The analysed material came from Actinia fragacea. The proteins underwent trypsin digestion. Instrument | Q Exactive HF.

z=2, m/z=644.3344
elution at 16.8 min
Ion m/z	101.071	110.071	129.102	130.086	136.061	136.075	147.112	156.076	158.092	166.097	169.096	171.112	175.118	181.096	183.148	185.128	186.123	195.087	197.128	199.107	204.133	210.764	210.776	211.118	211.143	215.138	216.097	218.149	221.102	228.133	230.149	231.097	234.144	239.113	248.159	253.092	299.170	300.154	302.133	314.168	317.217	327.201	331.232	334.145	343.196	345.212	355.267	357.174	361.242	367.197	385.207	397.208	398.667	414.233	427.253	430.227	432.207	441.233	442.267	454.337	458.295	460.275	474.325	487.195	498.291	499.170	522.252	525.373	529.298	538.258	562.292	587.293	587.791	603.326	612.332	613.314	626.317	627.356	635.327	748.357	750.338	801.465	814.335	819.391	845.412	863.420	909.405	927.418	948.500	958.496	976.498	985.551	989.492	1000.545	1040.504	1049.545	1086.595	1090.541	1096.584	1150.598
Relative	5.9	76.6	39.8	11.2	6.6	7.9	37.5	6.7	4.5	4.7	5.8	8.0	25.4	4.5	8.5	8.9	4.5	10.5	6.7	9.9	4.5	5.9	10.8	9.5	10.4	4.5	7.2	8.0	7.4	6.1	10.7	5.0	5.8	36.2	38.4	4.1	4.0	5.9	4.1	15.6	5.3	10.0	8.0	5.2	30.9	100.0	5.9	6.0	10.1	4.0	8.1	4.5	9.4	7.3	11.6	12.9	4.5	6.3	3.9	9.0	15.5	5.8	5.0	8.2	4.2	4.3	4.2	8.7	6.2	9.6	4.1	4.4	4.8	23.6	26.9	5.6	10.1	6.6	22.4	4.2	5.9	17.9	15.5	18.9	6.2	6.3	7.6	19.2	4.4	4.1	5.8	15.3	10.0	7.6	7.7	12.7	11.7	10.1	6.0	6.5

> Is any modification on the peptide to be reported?
Yes - oxidation on M4.

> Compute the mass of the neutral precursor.
M = (m/z − 1.00728) × 2 = 1286.654 Da.

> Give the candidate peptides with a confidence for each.
HTTM(+15.99)PTEIITK
Estimated confidence: 99%

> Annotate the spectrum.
[(110.071, "H immonium"), (129.102, "y1-18"), (130.086, "y1-17"), (147.112, "y1"), (211.118, "a2"), (221.102, "b2-18"), (230.149, "y2-18"), (239.113, "b2"), (248.159, "y2"), (334.145, "b6-18^2"), (361.242, "y3"), (398.667, "b7-18^2"), (441.233, "int PTEI"), (474.325, "y4"), (487.195, "b4"), (612.332, "precursor-64^2"), (635.327, "precursor-18^2"), (750.338, "b7-64"), (801.465, "y7"), (814.335, "b7"), (863.420, "b8-64"), (909.405, "b8-18"), (927.418, "b8"), (948.500, "y8"), (976.498, "b9-64"), (985.551, "y9-64"), (1040.504, "b9"), (1049.545, "y9"), (1086.595, "y10-64"), (1150.598, "y10")]